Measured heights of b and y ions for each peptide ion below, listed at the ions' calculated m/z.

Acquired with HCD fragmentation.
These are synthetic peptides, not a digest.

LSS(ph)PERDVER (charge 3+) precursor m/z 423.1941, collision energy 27
175.119 15 y1
201.123 11 b2
304.162 2 y2
337.683 11 y5++
368.122 1 b3
402.204 6 y6++
403.230 10 y3
450.730 100 y7++
518.257 4 y4
534.229 21 y8++
577.746 40 y9++

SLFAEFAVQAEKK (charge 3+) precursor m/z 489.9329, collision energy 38
147.113 68 y1
201.123 91 b2
275.208 73 y2
348.192 12 b3
351.711 6 y6++
387.229 4 y7++
404.250 31 y3
460.764 32 y8++
475.287 85 y4
525.285 7 y9++
548.271 11 b5
560.803 13 y10++
603.346 65 y5
702.414 97 y6
773.452 100 y7
920.520 80 y8
1049.563 48 y9
1120.600 15 y10

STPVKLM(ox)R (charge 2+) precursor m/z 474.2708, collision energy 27
189.087 8 b2
380.231 100 y6++
430.755 3 y7++
435.238 3 y3
563.333 7 y4
662.402 2 y5
759.455 15 y6

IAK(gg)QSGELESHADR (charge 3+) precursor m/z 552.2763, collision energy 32
175.119 30 y1
185.128 26 b2
249.625 18 y4++
290.146 11 y2
293.141 28 y5++
357.662 9 y6++
361.183 41 y3
414.204 30 y7++
427.266 53 b3
478.725 6 y8++
498.242 46 y4
507.236 24 y9++
550.752 80 y10++
555.325 5 b4
585.274 100 y5
614.781 44 y11++
642.357 3 b5
714.317 79 y6
735.850 61 y12++
740.855 2 b13++
771.369 56 y13++
827.401 39 y7
828.421 27 b7
941.505 4 b8
956.443 8 y8
1013.465 28 y9
1070.548 2 b9
1100.497 49 y10
1228.555 19 y11

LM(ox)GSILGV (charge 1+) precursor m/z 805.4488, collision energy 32
175.108 4 y2
261.127 53 b2
288.192 17 y3
318.148 42 b3
401.276 4 y4
405.180 100 b4
518.264 69 b5
545.329 4 y6
631.348 14 b6
688.370 5 b7
692.365 2 y7

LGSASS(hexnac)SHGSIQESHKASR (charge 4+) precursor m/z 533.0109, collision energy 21
171.113 31 b2
258.145 9 b3
329.182 5 b4
343.191 7 y6++
416.214 1 b5
571.943 7 y14+++
600.310 7 y11++
600.954 35 y15+++
624.633 24 y16+++
653.644 95 y17+++
668.839 2 y12++
672.651 100 y18+++

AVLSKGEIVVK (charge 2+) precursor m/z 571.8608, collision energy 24
147.113 21 y1
171.113 27 b2
246.181 21 y2
284.197 11 b3
345.250 6 y3
371.229 11 b4
430.266 15 y8++
449.274 3 b9++
458.334 4 y4
486.808 100 y9++
499.324 5 b5
536.342 13 y10++
644.398 41 y6
685.388 8 b7
772.493 17 y7
798.472 13 b8
859.525 54 y8
897.540 29 b9
972.609 39 y9
996.609 20 b10